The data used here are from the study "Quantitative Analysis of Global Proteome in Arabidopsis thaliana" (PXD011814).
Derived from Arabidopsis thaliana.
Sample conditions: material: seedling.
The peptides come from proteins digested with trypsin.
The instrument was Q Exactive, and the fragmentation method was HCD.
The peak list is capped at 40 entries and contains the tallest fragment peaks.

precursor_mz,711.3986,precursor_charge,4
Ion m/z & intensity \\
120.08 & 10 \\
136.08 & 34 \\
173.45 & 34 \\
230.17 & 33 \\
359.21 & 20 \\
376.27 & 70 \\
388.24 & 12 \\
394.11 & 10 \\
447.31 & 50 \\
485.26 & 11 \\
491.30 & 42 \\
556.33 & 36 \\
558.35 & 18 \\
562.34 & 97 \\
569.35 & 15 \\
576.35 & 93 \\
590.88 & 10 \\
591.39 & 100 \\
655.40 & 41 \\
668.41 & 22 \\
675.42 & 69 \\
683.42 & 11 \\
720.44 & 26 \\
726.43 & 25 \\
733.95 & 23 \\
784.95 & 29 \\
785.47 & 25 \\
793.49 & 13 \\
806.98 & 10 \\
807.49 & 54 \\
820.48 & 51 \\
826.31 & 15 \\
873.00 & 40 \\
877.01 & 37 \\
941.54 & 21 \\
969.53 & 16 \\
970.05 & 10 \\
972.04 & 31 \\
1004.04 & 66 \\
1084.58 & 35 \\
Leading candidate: (tmt)-GTPAVANEIK(tmt)EALEGNDVEAK(tmt)
P(correct): 99%
Not ruled out: nothing close
Mods: a TMT 6/10/11-plex tag on the N-terminus, a TMT 6/10/11-plex tag on K10 and a TMT 6/10/11-plex tag on K21
Chemical formula: C115[13C]12H211N28[15N]3O41
Mass error: -1.4 ppm
Explained intensity: 49%
Cleavages seen: 15 of 20
Neutral mass: 2841.565 Da
Fragment matches:
tag ion	230.17
y1	376.27
b2	388.24
y2	447.31
b4	556.33
y3-H2O	558.35
y3	576.35
b5	655.40
y4	675.42
b10(2+)	720.44
b6	726.43
b11(2+)	784.95
b12(2+)	820.48
b13(2+)	877.01
b14(2+)	941.54
b8	969.53
b15(2+)	970.05
b17(2+)	1084.58